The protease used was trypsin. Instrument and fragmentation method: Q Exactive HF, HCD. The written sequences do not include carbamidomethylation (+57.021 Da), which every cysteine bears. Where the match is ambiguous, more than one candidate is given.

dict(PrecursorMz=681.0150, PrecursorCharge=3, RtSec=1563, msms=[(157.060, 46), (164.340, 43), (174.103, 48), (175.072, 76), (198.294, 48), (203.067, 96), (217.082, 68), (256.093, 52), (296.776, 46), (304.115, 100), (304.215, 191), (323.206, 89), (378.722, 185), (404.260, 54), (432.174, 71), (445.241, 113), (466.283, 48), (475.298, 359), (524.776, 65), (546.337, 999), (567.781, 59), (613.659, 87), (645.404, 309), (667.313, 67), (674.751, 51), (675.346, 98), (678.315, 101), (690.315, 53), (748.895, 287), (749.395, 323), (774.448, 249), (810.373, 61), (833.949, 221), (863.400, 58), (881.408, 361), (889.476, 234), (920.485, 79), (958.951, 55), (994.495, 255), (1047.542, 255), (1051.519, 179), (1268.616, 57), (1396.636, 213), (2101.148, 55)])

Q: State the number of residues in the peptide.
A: It contains 21 residues.

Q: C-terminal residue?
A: Residue: lysine (K).

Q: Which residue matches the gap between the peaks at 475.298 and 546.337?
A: Difference 71.039, in line with alanine (A) (residue mass 71.037).

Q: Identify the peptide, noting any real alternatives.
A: SDTAGIHGAALGTDEVAATRK (99%)

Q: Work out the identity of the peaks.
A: y5 = 546.337 | b10 = 881.408 | y4 = 475.298 | y15^2 iso1 = 749.395 | y6 = 645.404 | y15^2 = 748.895 | y10 = 1047.542 | b11 = 994.495 | y7 = 774.448 | y8 = 889.476 | y17^2 = 833.949 | b15 = 1396.636 | y7-H2O^2 = 378.722 | b12 = 1051.519 | y8^2 = 445.241 | b3 = 304.115 | precursor-NH3^3 = 675.346 | b2 = 203.067 | y6^2 = 323.206 | y19^3 = 613.659 | a2 = 175.072 | b5 = 432.174 | int(DT) = 217.082 | b9 = 810.373 | b13-H2O^2 = 567.781 | b10-H2O = 863.400 | y3 = 404.260